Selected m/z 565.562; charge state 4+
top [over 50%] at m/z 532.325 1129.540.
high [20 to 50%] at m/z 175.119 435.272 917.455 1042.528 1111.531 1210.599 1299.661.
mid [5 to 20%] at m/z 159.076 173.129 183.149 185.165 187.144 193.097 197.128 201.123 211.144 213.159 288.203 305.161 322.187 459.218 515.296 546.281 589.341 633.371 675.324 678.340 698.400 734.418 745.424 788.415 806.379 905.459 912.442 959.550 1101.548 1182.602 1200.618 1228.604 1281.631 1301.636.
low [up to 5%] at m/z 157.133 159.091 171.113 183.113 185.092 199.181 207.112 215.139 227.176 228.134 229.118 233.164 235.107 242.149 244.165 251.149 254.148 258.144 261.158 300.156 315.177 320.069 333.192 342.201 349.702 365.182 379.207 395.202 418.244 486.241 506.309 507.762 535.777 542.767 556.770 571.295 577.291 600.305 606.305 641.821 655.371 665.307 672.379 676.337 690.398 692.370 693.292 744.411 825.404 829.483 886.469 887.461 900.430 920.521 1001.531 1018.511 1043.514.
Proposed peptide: TGAYYHLVHSVALLTTPLFR
Confidence: near certain
Not ruled out: nothing close
Modifications: none | Calculated monoisotopic mass: 2258.2212 Da | Share of listed intensity explained: 66% | Cleavages seen: 13 of 19 | From protein: Transmembrane protein 256 homolog (G4VS51) | Organism: Schistosoma mansoni
Fragment assignments:
175.12: y1
322.19: y2
435.27: y3
532.33: y4
633.37: y5
734.42: y6
159.08: b2
693.29: b6
806.38: b7
905.46: b8
1129.54: b10
1228.60: b11
1299.66: b12
305.16: y2-NH3
418.24: y3-NH3
515.30: y4-NH3
829.48: y7-H2O
1111.53: b10-H2O
1210.60: b11-H2O
1281.63: b12-H2O
665.31: a6
1101.55: a10
1200.62: a11
171.11: internal VA
183.15: internal PL-CO
185.17: internal LV-CO
187.14: internal LT-CO
197.13: internal LT-H2O
199.18: internal LL-CO
207.11: internal AY-CO
211.14: internal PL
213.16: internal LV
215.14: internal LT
227.18: internal LL
233.16: internal LF-CO
235.11: internal AY
251.15: internal HL
258.14: internal SVA
261.16: internal LF
300.16: internal TTP
395.20: internal HSVA

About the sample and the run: Organism of origin: Schistosoma mansoni. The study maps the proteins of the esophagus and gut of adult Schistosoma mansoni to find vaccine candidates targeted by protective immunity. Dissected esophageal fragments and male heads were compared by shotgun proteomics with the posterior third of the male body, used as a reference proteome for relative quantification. Sample conditions: material: male posterior third (back end); time: adult, 45 days after mouse infection; sex: male. Protease used: trypsin.